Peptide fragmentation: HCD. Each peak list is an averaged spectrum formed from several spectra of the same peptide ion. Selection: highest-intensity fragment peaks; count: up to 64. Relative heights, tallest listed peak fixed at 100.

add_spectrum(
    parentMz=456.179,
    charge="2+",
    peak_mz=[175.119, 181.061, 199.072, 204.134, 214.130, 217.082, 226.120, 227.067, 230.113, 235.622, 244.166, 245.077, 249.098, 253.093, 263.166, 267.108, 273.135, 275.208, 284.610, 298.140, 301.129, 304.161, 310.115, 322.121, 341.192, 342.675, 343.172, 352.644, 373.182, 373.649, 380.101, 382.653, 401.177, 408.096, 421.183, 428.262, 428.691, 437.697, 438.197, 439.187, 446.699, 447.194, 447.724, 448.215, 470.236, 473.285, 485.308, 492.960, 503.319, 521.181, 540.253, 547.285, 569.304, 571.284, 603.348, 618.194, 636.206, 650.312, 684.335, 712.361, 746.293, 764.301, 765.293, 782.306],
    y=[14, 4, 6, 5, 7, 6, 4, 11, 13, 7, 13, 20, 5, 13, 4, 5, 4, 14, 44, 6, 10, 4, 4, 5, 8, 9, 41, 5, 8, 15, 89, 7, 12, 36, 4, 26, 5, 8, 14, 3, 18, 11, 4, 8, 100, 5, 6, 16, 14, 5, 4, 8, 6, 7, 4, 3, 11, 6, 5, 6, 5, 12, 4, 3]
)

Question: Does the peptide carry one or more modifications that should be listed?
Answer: Yes, this peptide carries phosphorylation on S5.

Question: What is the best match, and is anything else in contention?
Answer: EDVPS[Phospho]ER - 0.99

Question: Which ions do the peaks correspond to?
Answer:
* 175.119 = y1+
* 217.082 = a2+
* 227.067 = b2-H2O+
* 235.622 = y4-H3PO4++
* 245.077 = b2+
* 284.610 = y4++
* 304.161 = y2+
* 373.182 = y3-H3PO4+
* 382.653 = y6-H2O++
* 470.236 = y4-H3PO4+
* 569.304 = y5-H3PO4+
* 684.335 = y6-H3PO4+
* 764.301 = y6-H2O+
* 765.293 = y6-H2O+ isotope
* 782.306 = y6+